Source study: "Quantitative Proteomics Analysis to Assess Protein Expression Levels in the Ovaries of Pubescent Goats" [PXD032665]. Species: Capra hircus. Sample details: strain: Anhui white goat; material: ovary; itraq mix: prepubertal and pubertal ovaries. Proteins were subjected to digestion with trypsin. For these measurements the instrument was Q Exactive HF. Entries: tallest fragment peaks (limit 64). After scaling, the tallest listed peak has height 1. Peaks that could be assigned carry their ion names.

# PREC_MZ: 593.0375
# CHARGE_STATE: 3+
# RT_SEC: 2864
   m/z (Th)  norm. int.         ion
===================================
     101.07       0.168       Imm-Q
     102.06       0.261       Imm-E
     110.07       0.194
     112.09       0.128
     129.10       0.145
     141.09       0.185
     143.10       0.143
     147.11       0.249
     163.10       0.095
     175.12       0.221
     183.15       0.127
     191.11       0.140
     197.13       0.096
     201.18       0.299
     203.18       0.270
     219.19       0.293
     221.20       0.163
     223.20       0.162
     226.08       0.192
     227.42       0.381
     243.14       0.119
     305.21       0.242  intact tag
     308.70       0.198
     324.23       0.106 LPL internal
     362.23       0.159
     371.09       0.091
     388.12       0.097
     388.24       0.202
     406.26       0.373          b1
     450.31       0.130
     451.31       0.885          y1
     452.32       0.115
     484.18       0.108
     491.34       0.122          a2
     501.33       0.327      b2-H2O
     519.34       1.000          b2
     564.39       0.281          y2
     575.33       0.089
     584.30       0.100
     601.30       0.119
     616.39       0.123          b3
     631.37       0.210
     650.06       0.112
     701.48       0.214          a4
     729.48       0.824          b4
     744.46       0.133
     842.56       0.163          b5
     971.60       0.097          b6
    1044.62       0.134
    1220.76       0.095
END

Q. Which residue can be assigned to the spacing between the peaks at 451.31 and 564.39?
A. Gap of 113.08 observed, consistent with residue mass 113.08 for leucine or isoleucine (L/I).

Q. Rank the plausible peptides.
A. [+304.2054]-TLPLLENQIK[+304.2054]
Confidence: 99%

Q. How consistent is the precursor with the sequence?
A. That is an error of -3.6 ppm, since the calculated m/z is 593.0396.

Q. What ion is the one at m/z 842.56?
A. The identity of the m/z 842.56 peak is b5: the first 5 residues (TLPLL), charge 1+.

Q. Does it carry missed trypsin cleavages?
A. No.

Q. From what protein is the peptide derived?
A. Interferon-induced GTP-binding protein Mx1 (A0A8C2RST5), residues 333 to 342 (not unique: other genes encoding it, 5).